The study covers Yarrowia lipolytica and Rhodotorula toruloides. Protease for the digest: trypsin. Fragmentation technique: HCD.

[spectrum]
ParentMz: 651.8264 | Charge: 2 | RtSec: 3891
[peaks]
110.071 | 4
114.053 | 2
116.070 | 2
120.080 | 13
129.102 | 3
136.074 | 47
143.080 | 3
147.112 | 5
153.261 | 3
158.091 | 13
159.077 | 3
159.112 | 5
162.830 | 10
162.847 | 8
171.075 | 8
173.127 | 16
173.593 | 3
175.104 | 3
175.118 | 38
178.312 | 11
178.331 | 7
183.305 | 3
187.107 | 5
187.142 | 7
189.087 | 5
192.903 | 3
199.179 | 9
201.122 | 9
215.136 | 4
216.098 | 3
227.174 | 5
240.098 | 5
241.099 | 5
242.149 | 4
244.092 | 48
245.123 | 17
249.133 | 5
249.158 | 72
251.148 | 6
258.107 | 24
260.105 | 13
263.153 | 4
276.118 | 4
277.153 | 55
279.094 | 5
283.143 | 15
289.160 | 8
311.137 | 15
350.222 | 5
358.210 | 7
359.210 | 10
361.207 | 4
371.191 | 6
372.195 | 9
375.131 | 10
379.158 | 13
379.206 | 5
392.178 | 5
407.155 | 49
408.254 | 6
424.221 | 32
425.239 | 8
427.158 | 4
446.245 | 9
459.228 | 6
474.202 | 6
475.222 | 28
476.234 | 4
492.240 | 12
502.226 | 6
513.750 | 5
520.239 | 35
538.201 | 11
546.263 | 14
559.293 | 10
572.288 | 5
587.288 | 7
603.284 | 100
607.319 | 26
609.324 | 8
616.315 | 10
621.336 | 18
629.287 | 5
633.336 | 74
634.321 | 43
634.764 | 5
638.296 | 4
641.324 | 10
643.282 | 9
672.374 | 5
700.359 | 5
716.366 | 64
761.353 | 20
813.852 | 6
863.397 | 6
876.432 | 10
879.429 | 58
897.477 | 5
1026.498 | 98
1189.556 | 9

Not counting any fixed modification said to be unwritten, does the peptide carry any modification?
The answer is no.

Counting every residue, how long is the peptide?
11 amino acid residues.

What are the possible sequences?
LYFYLGAGENR
Confidence: confident

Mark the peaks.
603.284 (y6), 1026.498 (y9), 249.158 (a2), 716.366 (y7), 879.429 (y8), 277.153 (b2), 244.092 (EN internal), 136.074 (imm. Y), 175.118 (y1), 424.221 (b3), 475.222 (y4), 258.107 (AGE internal), 283.143 (YF-CO internal), 311.137 (YF internal), 546.263 (y5), 120.080 (imm. F), 158.091 (y1-NH3), 559.293 (a4), 1189.556 (y10), 289.160 (y2), 587.288 (b4), 474.202 (YFY internal), 240.098 (AGE-H2O internal), 700.359 (b5), 672.374 (a5), 513.750 (y9 2+), 242.149 (LGA internal), 216.098 (EN-CO internal)